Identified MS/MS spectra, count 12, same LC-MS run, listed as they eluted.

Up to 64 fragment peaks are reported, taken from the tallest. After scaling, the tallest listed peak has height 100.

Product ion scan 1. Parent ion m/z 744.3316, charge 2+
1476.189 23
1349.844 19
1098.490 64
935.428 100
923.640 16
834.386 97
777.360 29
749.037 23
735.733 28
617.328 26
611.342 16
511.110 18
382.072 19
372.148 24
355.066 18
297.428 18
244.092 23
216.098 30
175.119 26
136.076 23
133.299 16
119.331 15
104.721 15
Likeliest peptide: SSSGAYTGC(cam)SAANVR [90%]
Fragment ions: 136.076 -> imm(Y); 175.119 -> y_1; 216.098 -> SGA internal; 244.092 -> b_3-H2O; 372.148 -> b_5-H2O; 617.328 -> y_6; 777.360 -> y_7; 834.386 -> y_8; 935.428 -> y_9; 1098.490 -> y_10

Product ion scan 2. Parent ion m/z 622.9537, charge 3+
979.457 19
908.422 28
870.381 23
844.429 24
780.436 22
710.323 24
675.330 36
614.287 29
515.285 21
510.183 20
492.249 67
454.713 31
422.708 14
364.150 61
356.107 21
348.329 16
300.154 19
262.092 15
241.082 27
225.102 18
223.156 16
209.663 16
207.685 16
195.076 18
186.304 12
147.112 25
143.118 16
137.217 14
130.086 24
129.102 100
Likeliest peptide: EEDATDKVAPTAM(ox)PTM(ox)K [90%]
Fragment ions: 129.102 -> y_1-H2O; 130.086 -> y_1-NH3; 147.112 -> y_1; 241.082 -> b_2-H2O; 356.107 -> b_3-H2O; 454.713 -> y_8^2+; 492.249 -> y_4; 710.323 -> y_6; 870.381 -> b_8-H2O; 908.422 -> y_8; 979.457 -> y_9

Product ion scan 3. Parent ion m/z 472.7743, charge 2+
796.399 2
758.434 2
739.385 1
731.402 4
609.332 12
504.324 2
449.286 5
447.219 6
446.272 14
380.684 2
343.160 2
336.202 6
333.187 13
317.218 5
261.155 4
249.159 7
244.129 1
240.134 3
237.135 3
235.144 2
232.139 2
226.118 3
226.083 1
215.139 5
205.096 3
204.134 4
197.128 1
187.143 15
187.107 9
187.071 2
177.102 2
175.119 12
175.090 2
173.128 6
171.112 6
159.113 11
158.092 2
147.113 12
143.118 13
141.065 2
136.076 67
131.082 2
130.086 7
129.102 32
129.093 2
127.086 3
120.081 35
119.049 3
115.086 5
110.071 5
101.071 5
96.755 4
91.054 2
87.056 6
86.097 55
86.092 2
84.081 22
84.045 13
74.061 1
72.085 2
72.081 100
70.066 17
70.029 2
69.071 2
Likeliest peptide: VSGGDIVIGK [98%]
Fragment ions: 72.081 -> imm(V); 84.081 -> imm(K-NH3); 86.097 -> imm(L/I); 129.102 -> y_1-H2O; 130.086 -> y_1-NH3; 147.113 -> y_1; 159.113 -> a_2; 187.107 -> b_2; 204.134 -> y_2; 226.118 -> b_3-H2O; 244.129 -> b_3; 317.218 -> y_3; 343.160 -> GGDI internal; 758.434 -> y_8

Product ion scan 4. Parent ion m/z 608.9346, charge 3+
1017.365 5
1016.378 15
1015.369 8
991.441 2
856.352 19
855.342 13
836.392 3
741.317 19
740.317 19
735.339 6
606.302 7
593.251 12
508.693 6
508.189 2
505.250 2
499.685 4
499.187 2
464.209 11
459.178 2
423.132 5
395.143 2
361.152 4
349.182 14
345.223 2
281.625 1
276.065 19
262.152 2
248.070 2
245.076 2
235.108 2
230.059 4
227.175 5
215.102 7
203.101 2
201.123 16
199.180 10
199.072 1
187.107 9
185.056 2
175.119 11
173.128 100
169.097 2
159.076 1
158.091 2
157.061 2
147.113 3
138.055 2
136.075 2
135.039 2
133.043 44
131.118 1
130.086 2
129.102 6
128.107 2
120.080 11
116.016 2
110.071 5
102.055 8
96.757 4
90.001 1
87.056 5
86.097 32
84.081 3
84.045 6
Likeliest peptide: VDVDENSETTETC(cam)GIR [90%]
Fragment ions: 84.045 -> imm(E-H2O); 86.097 -> imm(L/I); 87.056 -> imm(N); 102.055 -> imm(E); 133.043 -> imm(C(cam)); 158.091 -> y_1-NH3; 175.119 -> y_1; 187.107 -> a_2; 215.102 -> b_2; 345.223 -> y_3; 505.250 -> y_4; 606.302 -> y_5; 735.339 -> y_6; 741.317 -> b_7-H2O; 836.392 -> y_7
Further peaks fit a co-eluting peptide: SLC(cam)DFEDSSR (2+, m/z 608.25): 201.123 -> b_2; 262.152 -> y_2; 349.182 -> y_3; 361.152 -> b_3; 464.209 -> y_4; 593.251 -> y_5; 740.317 -> y_6; 855.342 -> y_7

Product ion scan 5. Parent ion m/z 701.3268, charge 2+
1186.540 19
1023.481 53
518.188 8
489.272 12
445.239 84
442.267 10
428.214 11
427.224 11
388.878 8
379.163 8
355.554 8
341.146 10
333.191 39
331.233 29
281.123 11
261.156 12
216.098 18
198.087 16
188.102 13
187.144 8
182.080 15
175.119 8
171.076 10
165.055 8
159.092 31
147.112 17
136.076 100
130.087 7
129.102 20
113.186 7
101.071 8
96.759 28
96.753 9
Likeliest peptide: QSYPARPEYQY [90%]
Fragment ions: 101.071 -> a_1; 136.076 -> imm(Y); 182.080 -> y_1; 188.102 -> a_2; 198.087 -> b_2-H2O; 216.098 -> b_2; 379.163 -> b_3; 1023.481 -> y_8; 1186.540 -> y_9

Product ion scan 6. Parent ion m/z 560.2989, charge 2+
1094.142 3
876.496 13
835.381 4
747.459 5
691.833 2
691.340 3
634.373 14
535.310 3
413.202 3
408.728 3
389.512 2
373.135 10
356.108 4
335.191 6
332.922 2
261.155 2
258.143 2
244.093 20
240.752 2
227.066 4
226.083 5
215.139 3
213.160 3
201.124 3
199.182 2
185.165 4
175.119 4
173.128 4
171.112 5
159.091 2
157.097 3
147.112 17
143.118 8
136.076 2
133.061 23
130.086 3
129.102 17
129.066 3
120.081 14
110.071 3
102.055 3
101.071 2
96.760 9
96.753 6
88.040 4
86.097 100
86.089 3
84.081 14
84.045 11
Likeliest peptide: DQELVSISTK [99%]
Fragment ions: 84.045 -> imm(E-H2O); 84.081 -> imm(K-NH3); 86.097 -> imm(L/I); 88.040 -> a_1; 101.071 -> imm(Q); 102.055 -> imm(E); 129.102 -> y_1-H2O; 130.086 -> y_1-NH3; 147.112 -> y_1; 173.128 -> SI-CO internal; 185.165 -> LV-CO internal; 201.124 -> SI internal; 213.160 -> LV internal; 226.083 -> b_2-H2O; 227.066 -> b_2-NH3; 244.093 -> b_2; 335.191 -> y_3; 356.108 -> b_3-NH3; 373.135 -> b_3; 535.310 -> y_5; 634.373 -> y_6; 747.459 -> y_7; 876.496 -> y_8

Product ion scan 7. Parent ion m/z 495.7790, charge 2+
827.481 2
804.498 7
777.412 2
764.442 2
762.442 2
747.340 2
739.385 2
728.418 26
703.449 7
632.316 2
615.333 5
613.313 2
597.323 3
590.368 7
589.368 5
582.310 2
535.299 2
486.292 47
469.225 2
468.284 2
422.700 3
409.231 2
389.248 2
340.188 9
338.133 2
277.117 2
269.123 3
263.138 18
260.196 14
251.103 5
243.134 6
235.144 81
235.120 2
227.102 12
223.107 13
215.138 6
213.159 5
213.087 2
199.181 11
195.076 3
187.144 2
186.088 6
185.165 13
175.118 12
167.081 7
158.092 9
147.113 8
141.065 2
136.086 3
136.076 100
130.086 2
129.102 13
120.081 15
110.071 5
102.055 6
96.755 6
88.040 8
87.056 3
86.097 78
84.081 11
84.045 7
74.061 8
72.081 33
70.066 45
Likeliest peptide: YVLEPELK [99%]
Fragment ions: 70.066 -> imm(P); 72.081 -> imm(V); 84.045 -> imm(E-H2O); 84.081 -> imm(K-NH3); 86.097 -> imm(L/I); 102.055 -> imm(E); 129.102 -> y_1-H2O; 130.086 -> y_1-NH3; 136.076 -> imm(Y); 147.113 -> y_1; 185.165 -> VL-CO internal; 213.159 -> VL internal; 215.138 -> LE-CO internal; 227.102 -> EP internal; 235.144 -> a_2; 243.134 -> LE internal; 260.196 -> y_2; 263.138 -> b_2; 340.188 -> LEP internal; 468.284 -> y_4-H2O; 469.225 -> LEPE internal; 486.292 -> y_4; 597.323 -> y_5-H2O; 615.333 -> y_5; 728.418 -> y_6; 827.481 -> y_7

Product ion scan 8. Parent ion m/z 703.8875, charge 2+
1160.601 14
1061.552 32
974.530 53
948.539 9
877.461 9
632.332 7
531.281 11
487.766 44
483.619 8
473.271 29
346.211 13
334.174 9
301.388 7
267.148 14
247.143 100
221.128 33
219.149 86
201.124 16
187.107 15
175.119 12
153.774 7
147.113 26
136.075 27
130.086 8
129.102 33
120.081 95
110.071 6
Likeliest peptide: VFVSPGAYLGPTAK [90%]
Fragment ions: 120.081 -> imm(F); 129.102 -> y_1-H2O; 130.086 -> y_1-NH3; 136.075 -> imm(Y); 147.113 -> y_1; 187.107 -> VS internal; 201.124 -> y_2-NH3; 219.149 -> a_2; 247.143 -> b_2; 334.174 -> FVS internal; 346.211 -> b_3; 473.271 -> y_5; 487.766 -> y_10^2+; 531.281 -> y_11^2+; 877.461 -> y_9; 974.530 -> y_10; 1061.552 -> y_11

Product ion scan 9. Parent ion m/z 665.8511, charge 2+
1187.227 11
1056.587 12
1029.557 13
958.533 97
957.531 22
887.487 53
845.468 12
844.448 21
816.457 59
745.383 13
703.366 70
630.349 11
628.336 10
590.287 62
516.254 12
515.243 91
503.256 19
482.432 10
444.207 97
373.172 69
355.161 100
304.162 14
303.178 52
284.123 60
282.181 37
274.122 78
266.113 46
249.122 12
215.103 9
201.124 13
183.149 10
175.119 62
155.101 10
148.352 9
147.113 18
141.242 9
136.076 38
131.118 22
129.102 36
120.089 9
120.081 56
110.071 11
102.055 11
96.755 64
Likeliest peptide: (ac)-ATSAAALLSQAER [99%]
Fragment ions: 102.055 -> imm(E); 175.119 -> y_1; 201.124 -> LS internal; 215.103 -> b_2; 284.123 -> b_3-H2O; 304.162 -> y_2; 355.161 -> b_4-H2O; 373.172 -> b_4; 444.207 -> b_5; 503.256 -> y_4; 515.243 -> b_6; 590.287 -> y_5; 628.336 -> b_7; 703.366 -> y_6; 816.457 -> y_7; 887.487 -> y_8; 958.533 -> y_9; 1029.557 -> y_10

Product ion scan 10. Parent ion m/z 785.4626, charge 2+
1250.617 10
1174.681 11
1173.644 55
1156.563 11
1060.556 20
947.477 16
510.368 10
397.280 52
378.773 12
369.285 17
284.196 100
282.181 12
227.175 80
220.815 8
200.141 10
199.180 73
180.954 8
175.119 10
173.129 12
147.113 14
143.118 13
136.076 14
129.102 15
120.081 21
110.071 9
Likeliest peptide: ILGILIDNATVGATAK [90%]
Fragment ions: 129.102 -> y_1-H2O; 147.113 -> y_1; 199.180 -> a_2; 200.141 -> y_2-H2O; 227.175 -> b_2; 284.196 -> b_3; 369.285 -> a_4; 397.280 -> b_4; 510.368 -> b_5; 947.477 -> y_10; 1060.556 -> y_11; 1173.644 -> y_12

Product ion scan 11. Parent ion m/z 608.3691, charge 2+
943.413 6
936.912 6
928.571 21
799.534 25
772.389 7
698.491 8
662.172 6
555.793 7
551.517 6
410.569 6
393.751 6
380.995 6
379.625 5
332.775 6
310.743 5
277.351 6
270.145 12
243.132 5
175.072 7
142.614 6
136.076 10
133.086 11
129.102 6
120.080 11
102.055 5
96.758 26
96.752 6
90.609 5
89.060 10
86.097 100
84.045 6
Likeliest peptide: SSIETAILLLR [90%]
Fragment ions: 84.045 -> imm(E-H2O); 86.097 -> imm(L/I); 102.055 -> imm(E); 175.072 -> b_2; 243.132 -> IE internal; 270.145 -> b_3-H2O; 698.491 -> y_6; 799.534 -> y_7; 928.571 -> y_8

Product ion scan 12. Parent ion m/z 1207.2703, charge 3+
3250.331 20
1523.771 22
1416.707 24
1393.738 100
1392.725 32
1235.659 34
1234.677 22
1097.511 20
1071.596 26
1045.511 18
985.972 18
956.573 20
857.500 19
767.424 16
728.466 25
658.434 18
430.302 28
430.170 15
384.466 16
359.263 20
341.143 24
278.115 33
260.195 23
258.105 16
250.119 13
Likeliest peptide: YNPENLTVLHAYVEQQAQEGTYDVEANLAVLK [90%]
Fragment ions: 250.119 -> a_2; 258.105 -> EQ internal; 260.195 -> y_2; 278.115 -> b_2; 341.143 -> NPE internal; 359.263 -> y_3; 430.302 -> y_4; 728.466 -> y_7; 857.500 -> y_8; 956.573 -> y_9; 985.972 -> b_17^2+; 1071.596 -> y_10; 1234.677 -> y_11; 1392.725 -> y_13

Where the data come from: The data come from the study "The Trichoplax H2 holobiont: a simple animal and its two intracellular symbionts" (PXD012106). The sample comes from Trichoplax sp. H2. The sample: material: whole animals. Peptides were generated by digestion with trypsin. Instrument used: Q Exactive. Fragmentation used: HCD.